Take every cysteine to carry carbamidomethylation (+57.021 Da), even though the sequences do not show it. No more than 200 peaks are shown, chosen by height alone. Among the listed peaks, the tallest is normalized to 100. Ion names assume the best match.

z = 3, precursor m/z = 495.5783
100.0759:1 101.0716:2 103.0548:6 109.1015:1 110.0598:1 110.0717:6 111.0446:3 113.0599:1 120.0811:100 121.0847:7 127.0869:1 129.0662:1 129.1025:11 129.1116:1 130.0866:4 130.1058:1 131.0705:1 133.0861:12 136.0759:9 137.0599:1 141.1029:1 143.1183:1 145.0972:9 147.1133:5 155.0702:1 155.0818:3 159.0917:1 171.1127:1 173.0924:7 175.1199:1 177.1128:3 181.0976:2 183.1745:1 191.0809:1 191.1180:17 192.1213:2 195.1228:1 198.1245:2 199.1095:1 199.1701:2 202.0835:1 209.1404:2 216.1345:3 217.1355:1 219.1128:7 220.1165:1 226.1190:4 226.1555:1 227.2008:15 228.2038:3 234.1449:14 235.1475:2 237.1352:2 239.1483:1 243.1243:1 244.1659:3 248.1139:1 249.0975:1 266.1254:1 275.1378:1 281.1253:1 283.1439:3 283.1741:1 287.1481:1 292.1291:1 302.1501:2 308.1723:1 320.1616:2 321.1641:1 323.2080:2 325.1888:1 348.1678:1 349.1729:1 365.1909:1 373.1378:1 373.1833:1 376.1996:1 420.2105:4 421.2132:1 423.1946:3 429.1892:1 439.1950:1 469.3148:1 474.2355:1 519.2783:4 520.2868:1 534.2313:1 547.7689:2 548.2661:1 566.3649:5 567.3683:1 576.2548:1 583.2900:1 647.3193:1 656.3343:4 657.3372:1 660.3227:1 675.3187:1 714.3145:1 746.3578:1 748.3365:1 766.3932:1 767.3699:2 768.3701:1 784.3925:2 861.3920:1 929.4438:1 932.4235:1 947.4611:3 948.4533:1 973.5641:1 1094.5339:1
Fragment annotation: 147.1133 (y1) | 234.1449 (y2) | 349.1729 (y3) | 420.2105 (y4) | 519.2783 (y5) | 656.3343 (y6) | 784.3925 (y7) | 947.4611 (y8) | 474.2355 (y8 2+) | 1094.5339 (y9) | 547.7689 (y9 2+) | 583.2900 (y10 2+) | 219.1128 (b2) | 320.1616 (b3) | 129.1025 (y1-H2O) | 130.0866 (y1-NH3) | 216.1345 (y2-H2O) | 766.3932 (y7-H2O) | 767.3699 (y7-NH3) | 929.4438 (y8-H2O) | 660.3227 (y12-H2O 2+) | 302.1501 (b3-H2O) | 191.1180 (a2) | 143.1183 (int. VA-CO) | 145.0972 (int. AT-CO) | 155.0818 (int. AT-H2O) | 171.1127 (int. VA) | 173.0924 (int. AT) | 209.1404 (int. HV-CO) | 237.1352 (int. HV) | 266.1254 (int. QH) | 292.1291 (int. YQ) | 308.1723 (int. HVA) | 429.1892 (int. YQH) | 576.2548 (int. FYQH) | 101.0716 (imm Q) | 110.0717 (imm H) | 120.0811 (imm F) | 136.0759 (imm Y) | 121.0847 (imm F isotope) | 130.1058 (y1-H2O isotope) | 192.1213 (a2 isotope) | 217.1355 (y2-H2O isotope) | 220.1165 (b2 isotope) | 235.1475 (y2 isotope) | 321.1641 (b3 isotope) | 421.2132 (y4 isotope) | 520.2868 (y5 isotope) | 548.2661 (y9 2+ isotope) | 657.3372 (y6 isotope) | 768.3701 (y7-NH3 isotope)
Plausible peptides:
1. FATAFYQHVADSK (firm)
Mods: none
Monoisotopic mass: 1483.7096 Da
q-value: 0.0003

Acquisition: Taxonomy: Canis lupus familiaris. The sample: material: serum; extract: SCX elution 100 mM NH4HCO3. Proteolysis: trypsin. The instrument was Q Exactive.